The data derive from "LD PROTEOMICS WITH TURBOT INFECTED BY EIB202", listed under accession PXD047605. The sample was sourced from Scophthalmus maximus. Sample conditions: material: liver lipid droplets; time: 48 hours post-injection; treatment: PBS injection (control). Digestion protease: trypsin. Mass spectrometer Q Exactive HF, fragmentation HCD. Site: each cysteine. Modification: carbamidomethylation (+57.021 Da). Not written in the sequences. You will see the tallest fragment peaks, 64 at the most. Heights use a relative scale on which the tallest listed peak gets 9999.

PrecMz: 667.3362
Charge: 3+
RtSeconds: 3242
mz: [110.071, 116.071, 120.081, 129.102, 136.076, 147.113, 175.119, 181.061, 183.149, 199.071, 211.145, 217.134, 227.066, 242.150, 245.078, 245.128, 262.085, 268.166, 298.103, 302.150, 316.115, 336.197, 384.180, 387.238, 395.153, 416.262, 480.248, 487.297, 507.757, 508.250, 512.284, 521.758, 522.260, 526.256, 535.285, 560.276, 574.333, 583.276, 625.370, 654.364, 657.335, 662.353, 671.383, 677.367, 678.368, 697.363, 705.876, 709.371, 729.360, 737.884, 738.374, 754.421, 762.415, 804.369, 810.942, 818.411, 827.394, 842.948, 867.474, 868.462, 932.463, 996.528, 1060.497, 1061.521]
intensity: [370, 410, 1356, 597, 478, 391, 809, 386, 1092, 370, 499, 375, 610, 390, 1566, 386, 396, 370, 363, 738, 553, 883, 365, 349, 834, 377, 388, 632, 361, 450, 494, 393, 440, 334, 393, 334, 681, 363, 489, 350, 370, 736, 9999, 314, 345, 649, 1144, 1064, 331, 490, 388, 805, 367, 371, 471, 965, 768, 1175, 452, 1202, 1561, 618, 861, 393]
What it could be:
1. EDAPLGPFLQNM[Oxidation]PSAQIR (secure, 99%)
Elemental formula: C87H138N24O28S | Precursor error: +1.7 ppm | Share of listed intensity explained: 77% | Cleavages seen: 12 of 17 | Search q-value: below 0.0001
Labelled peaks:
ion	m/z
y1	175.119
y3	416.262
y4	487.297
y5	574.333
y6	671.383
y6++	336.197
y7	818.411
y8	932.463
y12++	709.371
y13++	737.884
y15++	842.948
b2	245.078
b3	316.115
b5	526.256
b6	583.276
b8	827.394
y6-NH3	654.364
y7-CH4SO	754.421
y8-CH4SO	868.462
y9-CH4SO	996.528
y9-H2O++	521.758
y9-NH3++	522.260
y12-CH4SO++	677.367
y13-CH4SO++	705.876
y13-NH3++	729.360
b2-H2O	227.066
b3-H2O	298.103
b4-H2O	395.153
b5-H2O	508.250
int PL-CO	183.149
int PL	211.145
int PF-CO	217.134
int LQ	242.150
int PF	245.128
int NM[Oxidation]	262.085
int PLG	268.166
int GPF	302.150
int PLGPFL	625.370
immonium F	120.081